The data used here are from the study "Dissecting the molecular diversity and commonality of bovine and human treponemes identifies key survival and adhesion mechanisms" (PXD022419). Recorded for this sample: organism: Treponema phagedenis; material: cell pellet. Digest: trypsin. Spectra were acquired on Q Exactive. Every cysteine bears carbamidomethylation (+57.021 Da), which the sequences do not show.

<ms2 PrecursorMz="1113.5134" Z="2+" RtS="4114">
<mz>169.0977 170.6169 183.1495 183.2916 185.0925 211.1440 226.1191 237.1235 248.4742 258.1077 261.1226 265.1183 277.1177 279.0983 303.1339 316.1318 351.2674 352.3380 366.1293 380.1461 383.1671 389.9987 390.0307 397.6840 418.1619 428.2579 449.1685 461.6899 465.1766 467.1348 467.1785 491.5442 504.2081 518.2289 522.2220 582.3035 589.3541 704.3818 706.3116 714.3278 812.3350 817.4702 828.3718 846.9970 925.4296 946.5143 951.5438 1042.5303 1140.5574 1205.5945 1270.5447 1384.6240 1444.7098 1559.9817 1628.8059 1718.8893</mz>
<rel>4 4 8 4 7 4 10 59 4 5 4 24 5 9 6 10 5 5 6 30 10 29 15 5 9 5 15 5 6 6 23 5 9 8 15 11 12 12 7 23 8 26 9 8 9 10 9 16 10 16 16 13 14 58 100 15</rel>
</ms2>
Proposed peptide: TYDSMPSSTYFELDTELVK
Match confidence: firm
Alternatives: none close
PTMs: none
Elemental formula: C99H148N20O36S
Monoisotopic mass: 2225.0086 Da
Error: +1.6 ppm
Bond coverage: 9 of 18
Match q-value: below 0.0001
Order taken from the database: T1-Y2, P6-S7, S8-F11, T15-K19
Fragment assignments:
* 185.0925 = int. PS
* 237.1235 = a2
* 265.1183 = b2
* 277.1177 = int. FE
* 279.0983 = int. YD
* 316.1318 = int. SMP
* 366.1293 = int. YDS
* 380.1461 = b3
* 449.1685 = b4-H2O
* 467.1785 = b4
* 589.3541 = y5
* 704.3818 = y6
* 817.4702 = y7
* 946.5143 = y8
* 1444.7098 = y12
* 1628.8059 = y14